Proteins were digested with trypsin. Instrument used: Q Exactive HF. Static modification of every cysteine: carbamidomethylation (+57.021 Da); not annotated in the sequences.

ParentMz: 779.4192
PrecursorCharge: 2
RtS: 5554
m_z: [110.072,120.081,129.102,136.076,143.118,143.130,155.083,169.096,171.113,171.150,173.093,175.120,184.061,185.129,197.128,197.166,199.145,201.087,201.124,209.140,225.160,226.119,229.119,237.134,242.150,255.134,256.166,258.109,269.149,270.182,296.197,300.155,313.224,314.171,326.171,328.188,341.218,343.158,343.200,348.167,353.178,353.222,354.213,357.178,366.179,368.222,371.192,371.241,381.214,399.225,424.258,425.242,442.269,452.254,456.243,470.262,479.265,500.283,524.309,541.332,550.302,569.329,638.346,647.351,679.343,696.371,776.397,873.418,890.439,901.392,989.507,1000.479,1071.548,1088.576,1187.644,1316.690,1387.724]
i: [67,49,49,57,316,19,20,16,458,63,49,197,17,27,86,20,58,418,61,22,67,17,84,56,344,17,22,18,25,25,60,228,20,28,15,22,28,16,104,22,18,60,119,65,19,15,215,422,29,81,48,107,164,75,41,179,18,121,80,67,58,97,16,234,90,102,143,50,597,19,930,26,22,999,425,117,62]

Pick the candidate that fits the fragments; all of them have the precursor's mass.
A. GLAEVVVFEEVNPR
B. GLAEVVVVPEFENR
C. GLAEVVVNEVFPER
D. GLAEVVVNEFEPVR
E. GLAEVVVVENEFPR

Choose D, GLAEVVVNEFEPVR. The b and y ions that match come to 12 for A, 12 for B, 14 for C, 16 for D and 12 for E.

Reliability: 99%
Peak annotations: 1088.576 is y9+; 989.507 is y8+; 890.439 is y7+; 171.113 is b2+; 1187.644 is y10+; 371.241 is y3+; 201.087 is int AE; 242.150 is b3+; 143.118 is a2+; 647.351 is y5+; 300.155 is int AEV; 371.192 is b4+; 175.120 is y1+; 470.262 is b5+; 442.269 is a5+; 776.397 is y6+; 500.283 is y4+; 354.213 is y3-NH3+; 1316.690 is y11+; 343.200 is a4+; 569.329 is b6+; 197.128 is int PV; 229.119 is int EV; 399.225 is int AEVV; 452.254 is b5-H2O+; 541.332 is a6+; 171.150 is int VV-CO; 1387.724 is y12+; 201.124 is int EV-CO; 199.145 is int VV; 873.418 is y7-NH3+; 173.093 is int AE-CO; 120.081 is immonium F; 314.171 is int LAE; 185.129 is int LA; 328.188 is int EVV; 1071.548 is y9-NH3+; 326.171 is int EPV